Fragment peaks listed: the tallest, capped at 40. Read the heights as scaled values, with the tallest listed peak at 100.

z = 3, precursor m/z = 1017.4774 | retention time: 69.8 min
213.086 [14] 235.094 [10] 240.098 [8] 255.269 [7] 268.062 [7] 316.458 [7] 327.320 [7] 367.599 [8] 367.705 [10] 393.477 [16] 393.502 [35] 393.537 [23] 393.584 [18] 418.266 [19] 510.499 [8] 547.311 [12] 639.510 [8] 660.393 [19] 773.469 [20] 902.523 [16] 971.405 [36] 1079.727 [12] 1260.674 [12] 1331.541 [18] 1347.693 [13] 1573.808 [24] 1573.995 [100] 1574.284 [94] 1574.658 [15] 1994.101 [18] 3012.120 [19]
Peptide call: MMSGIHQDAPDFIEMSTEQEILETGIK, probability 0.90
Modified residues: none
Molecular formula: C130H208N32O46S3
Error: +0.7 ppm
Backbone bonds with an ion: 8 of 26
Taxon: Schistosoma mansoni
Observed mass: 3049.410 Da
Assignments:
b9	971.405
y7	773.469
y6	660.393
y4	418.266
y8	902.523
y12	1347.693
y11	1260.674
y5	547.311
a2	235.094

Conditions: The specimen is from Schistosoma mansoni. Sample details: material: esophageal fragment; time: adult, 45 days after mouse infection. Protease: trypsin.